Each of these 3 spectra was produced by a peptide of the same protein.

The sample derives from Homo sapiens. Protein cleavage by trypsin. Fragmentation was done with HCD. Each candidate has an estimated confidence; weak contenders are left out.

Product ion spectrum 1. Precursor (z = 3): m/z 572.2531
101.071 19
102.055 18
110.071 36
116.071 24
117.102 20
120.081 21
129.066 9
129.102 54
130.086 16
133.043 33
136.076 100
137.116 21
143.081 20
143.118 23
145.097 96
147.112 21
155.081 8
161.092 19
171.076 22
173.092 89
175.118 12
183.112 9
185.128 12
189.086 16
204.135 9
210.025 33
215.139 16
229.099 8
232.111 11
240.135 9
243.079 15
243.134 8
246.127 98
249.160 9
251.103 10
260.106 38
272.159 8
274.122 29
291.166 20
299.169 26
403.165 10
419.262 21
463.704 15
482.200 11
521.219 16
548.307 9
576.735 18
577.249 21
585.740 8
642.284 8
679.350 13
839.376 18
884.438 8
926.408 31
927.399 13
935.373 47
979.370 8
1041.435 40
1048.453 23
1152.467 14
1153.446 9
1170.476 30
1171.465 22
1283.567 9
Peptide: TAVC(cam)IEN(deam)SC(cam)MEKGSK (99%)
Identified fragments: 102.055 [imm. E], 129.102 [y1-H2O], 130.086 [y1-NH3], 133.043 [imm. C(cam)], 145.097 [a2], 147.112 [y1], 155.081 [b2-H2O], 173.092 [b2], 272.159 [b3], 291.166 [y3], 403.165 [int. C(cam)IE], 419.262 [y4], 463.704 [y8++], 521.219 [y9++], 548.307 [y5], 576.735 [y10-H2O++], 585.740 [y10++], 642.284 [y11++], 679.350 [y6], 839.376 [y7], 926.408 [y8], 1041.435 [y9], 1152.467 [y10-H2O], 1153.446 [y10-NH3], 1170.476 [y10], 1283.567 [y11]

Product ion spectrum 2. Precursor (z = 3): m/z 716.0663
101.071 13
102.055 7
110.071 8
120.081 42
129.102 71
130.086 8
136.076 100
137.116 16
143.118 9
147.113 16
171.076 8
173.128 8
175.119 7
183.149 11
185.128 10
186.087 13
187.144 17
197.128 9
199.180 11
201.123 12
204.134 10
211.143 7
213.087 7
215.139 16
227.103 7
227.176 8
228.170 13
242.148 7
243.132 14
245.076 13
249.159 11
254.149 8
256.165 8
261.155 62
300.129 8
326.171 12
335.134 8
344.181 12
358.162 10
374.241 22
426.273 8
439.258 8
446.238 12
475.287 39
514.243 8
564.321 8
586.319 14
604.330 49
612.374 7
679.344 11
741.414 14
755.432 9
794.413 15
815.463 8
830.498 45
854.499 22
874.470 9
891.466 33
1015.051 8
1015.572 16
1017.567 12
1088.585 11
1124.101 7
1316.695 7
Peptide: VKVGLN(deam)ELYNGQILETIGGK (99%)
Identified fragments: 101.071 [imm. Q], 102.055 [imm. E], 129.102 [y1-H2O], 130.086 [y1-NH3], 136.076 [imm. Y], 147.113 [y1], 186.087 [int. GQ], 187.144 [int. TI-CO], 197.128 [int. TI-H2O], 199.180 [int. IL-CO], 204.134 [y2], 211.143 [b2-NH3], 215.139 [int. TI], 227.176 [int. IL], 228.170 [b2], 242.148 [int. QI], 243.132 [int. EL], 245.076 [int. N(deam)E], 261.155 [y3], 300.129 [int. NGQ], 326.171 [int. LET-H2O], 335.134 [int. YNG], 344.181 [int. LET], 358.162 [int. LN(deam)E], 374.241 [y4], 475.287 [y5], 586.319 [y6-H2O], 604.330 [y6], 612.374 [b6], 741.414 [b7], 830.498 [y8], 854.499 [b8], 1015.051 [y19-H2O++], 1015.572 [y10], 1017.567 [b9], 1316.695 [b12]

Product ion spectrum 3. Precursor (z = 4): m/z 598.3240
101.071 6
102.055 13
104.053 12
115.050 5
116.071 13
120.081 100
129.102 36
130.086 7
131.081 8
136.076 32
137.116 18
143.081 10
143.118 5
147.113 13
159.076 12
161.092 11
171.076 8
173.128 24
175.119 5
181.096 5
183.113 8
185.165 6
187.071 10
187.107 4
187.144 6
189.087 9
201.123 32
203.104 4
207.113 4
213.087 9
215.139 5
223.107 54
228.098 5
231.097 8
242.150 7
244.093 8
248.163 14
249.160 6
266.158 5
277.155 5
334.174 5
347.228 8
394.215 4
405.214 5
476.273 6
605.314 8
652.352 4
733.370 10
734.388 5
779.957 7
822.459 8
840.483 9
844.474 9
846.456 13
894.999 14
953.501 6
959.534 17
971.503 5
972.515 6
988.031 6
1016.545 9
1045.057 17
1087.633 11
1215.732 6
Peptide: ISTGGGETEETLKKLLQEEVTK (99%)
Identified fragments: 101.071 [imm. Q], 102.055 [imm. E], 116.071 [y2-NH3++], 129.102 [y1-H2O], 130.086 [y1-NH3], 147.113 [y1], 173.128 [a2], 183.113 [b2-H2O], 201.123 [b2], 244.093 [int. GGE], 248.163 [y2], 347.228 [y3], 476.273 [y4], 605.314 [y5], 733.370 [y6], 779.957 [y13++], 844.474 [y14++], 846.456 [y7], 894.999 [y15++], 959.534 [y8], 988.031 [y17++], 1016.545 [y18++], 1045.057 [y19++], 1087.633 [y9], 1215.732 [y10]

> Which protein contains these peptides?
Periostin (POSTN, Q15063).

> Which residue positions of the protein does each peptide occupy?
VKVGLNELYNGQILETIGGK (436-455), TAVCIENSCMEKGSK (464-478), ISTGGGETEETLKKLLQEEVTK (765-786).

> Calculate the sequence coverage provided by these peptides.
Together they cover 57 out of 836 residues (7%).